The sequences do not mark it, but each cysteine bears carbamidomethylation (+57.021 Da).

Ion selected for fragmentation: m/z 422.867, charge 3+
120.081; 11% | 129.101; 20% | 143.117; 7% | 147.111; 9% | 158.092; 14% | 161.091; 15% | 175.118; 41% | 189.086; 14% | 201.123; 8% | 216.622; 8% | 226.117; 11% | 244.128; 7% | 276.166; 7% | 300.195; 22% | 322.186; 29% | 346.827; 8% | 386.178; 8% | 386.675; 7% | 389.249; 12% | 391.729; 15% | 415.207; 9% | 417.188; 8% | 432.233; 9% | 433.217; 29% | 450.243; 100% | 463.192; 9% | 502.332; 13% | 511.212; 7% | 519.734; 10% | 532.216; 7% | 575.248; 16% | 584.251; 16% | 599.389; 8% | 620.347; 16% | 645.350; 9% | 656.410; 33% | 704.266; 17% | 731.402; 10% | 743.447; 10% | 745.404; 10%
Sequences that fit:
#1 DKQCDGIQFR: 0.99
Modifications: only the fixed ones | Molecular formula: C52H83N17O18S | Monoisotopic mass: 1265.5823 Da | Matched intensity: 49% | Backbone bonds with an ion: 7 of 9 | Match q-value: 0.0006 | Protein: Serine/threonine-protein phosphatase 4 regulatory subunit 1 (ppfr-1, G5ECH5) | Order not fixed by the main ion series: D1-K2, Q3-C4
Ions assigned:
120.08	immonium F
158.09	y1-NH3
175.12	y1
226.12	b2-H2O
244.13	b2
322.19	y2
417.19	precursor-NH3+++
432.23	y3-H2O
433.22	y3-NH3
450.24	y3
532.22	b4
620.35	y5
704.27	b6

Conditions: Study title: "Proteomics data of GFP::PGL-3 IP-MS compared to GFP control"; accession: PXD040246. Species sampled: Caenorhabditis elegans. The sample: material: embryos; treatment: heat stress (26 °C); extract: GFP-Trap immunoprecipitation. The proteins underwent trypsin digestion. Setup: Orbitrap Exploris 480, HCD.